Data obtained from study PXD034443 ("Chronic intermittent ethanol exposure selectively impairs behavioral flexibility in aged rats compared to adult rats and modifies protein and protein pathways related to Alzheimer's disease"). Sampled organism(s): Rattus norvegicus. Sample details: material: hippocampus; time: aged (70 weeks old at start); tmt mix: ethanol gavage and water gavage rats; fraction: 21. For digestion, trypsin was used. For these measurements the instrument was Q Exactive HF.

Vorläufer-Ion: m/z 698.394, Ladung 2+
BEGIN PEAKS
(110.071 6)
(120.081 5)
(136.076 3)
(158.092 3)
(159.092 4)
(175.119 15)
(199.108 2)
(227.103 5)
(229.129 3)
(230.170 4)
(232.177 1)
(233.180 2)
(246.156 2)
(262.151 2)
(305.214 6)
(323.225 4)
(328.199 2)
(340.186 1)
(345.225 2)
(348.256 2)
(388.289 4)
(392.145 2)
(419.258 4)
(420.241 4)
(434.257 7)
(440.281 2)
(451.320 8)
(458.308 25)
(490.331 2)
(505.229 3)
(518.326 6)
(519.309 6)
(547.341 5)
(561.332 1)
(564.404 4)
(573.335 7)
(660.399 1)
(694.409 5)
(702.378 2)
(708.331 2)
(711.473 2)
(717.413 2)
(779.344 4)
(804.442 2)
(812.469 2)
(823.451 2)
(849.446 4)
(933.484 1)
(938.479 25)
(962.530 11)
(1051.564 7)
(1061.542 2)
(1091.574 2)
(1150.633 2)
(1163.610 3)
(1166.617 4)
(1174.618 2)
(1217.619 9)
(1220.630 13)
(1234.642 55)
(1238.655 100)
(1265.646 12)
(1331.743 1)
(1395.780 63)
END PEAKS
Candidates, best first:
  [+304.2071]-ELFEDIVAR 0.99
Modified residues: a TMTpro tag on the N-terminus
Chemical formula: C57[13C]7H103N13[15N]2O19
Calculated monoisotopic mass: 1394.7730 Da
Intensity explained: 41%
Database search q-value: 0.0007
Observed mass: 1394.773 Da
Peptide ends: one end was not made by the enzyme
Residues the ladder does not order: none
Assignments: 175.119 = y1 | 246.156 = y2 | 345.225 = y3 | 458.308 = y4 | 573.335 = y5 | 702.378 = y6 | 849.446 = y7 | 962.530 = y8 | 434.257 = b1 | 547.341 = b2 | 694.409 = b3 | 823.451 = b4 | 938.479 = b5 | 1051.564 = b6 | 1150.633 = b7 | 158.092 = y1-NH3 | 229.129 = y2-NH3 | 328.199 = y3-NH3 | 1395.780 = precursor | 392.145 = FED internal | 505.229 = LFED internal | 120.081 = F immonium | 305.214 = intact tag